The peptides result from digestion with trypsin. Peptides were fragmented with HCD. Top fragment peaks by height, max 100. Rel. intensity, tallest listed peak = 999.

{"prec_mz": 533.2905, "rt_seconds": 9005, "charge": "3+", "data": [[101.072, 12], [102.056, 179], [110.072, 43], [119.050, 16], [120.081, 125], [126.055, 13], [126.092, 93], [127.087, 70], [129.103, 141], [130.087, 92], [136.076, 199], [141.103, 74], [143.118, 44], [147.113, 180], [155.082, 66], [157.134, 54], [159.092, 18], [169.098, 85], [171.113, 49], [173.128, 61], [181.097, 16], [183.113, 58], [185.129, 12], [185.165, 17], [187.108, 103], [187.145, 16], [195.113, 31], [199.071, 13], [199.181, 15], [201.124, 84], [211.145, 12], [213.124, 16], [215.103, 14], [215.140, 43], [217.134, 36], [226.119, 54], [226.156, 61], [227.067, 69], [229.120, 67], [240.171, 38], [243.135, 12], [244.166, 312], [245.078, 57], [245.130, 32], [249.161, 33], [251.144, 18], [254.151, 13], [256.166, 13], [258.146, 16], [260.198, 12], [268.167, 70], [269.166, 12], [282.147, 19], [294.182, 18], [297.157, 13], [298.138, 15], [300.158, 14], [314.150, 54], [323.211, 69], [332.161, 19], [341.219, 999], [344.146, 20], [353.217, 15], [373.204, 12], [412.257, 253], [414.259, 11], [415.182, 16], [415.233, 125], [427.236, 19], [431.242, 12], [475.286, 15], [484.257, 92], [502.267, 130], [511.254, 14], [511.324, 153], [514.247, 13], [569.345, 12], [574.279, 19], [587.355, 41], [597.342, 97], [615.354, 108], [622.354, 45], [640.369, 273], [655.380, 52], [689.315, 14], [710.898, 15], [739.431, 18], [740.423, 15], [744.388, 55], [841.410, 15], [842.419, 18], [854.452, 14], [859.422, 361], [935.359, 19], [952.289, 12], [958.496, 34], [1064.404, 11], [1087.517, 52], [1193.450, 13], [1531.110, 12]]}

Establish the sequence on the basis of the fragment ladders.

Precursor at m/z 533.2905 and 3+, hence neutral mass 1596.850 Da.

y series, C-terminal residue first, counted from water plus a proton (19.018):
y1 147.113: +128.095 = K
y2 244.166: +97.053 = P
y3 341.219: +97.053 = P
y4 412.257: +71.038 = A
y5 511.324: +99.067 = V
y6 640.369: +129.045 = E
y7 739.431: +99.062 = V
y8 854.452: +115.021 = D
What is left from the last y ion to MH+: 743.40 = an unassigned stretch

b series read N-terminus first; origin at a proton (1.007):
b ion 171.113: +170.106 = possibly A + V, or G + L/I
b ion 268.167: +97.054 = P
b ion 415.233: +147.066 = F
b ion 502.267: +87.034 = S
b ion 615.354: +113.087 = L/I
b ion 744.388: +129.034 = E
b ion 859.422: +115.034 = D
b ion 958.496: +99.074 = V

From these steps alone: <gap 170.106>PFSLEDVEVAPPK. L is written for L/I.

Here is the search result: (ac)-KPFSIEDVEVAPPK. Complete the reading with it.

170.106: (ac)-K, 170.106 by calculation
Its calculated mass is 1596.840 Da, and the precursor gives 1596.850.

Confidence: 99%
Peak labels: 341.219 (y3); 859.422 (b7); 244.166 (y2); 640.369 (y6); 412.257 (y4); 147.113 (y1); 102.056 (imm(E)); 511.324 (y5); 129.103 (y1-18); 502.267 (b4); 120.081 (imm(F)); 415.233 (b3); 615.354 (b5); 187.108 (internal DV-28); 597.342 (b5-18); 130.087 (y1-17); 484.257 (b4-18); 169.098 (internal AP); 201.124 (internal SI); 141.103 (internal AP-28); 268.167 (b2); 323.211 (y3-18); 227.067 (internal ED-18); 229.120 (internal VE); 173.128 (internal SI-28); 226.156 (y2-18); 183.113 (internal SI-18); 245.078 (internal ED); 744.388 (b6); 314.150 (internal PFS-18); 1087.517 (b9); 171.113 (b1); 622.354 (y6-18); 143.118 (a1); 215.140 (internal IE-28); 587.355 (a5); 240.171 (a2); 217.134 (internal PF-28); 958.496 (b8); 245.130 (internal PF); 195.113 (internal PP); 344.146 (internal EDV); 332.161 (internal PFS); 282.147 (internal EVA-18); 251.144 (b2-17); 739.431 (y7); 841.410 (b7-18); 854.452 (y8); 689.315 (internal PFSIED); 300.158 (internal EVA); 215.103 (internal DV); 256.166 (y5(2+)); 243.135 (internal IE)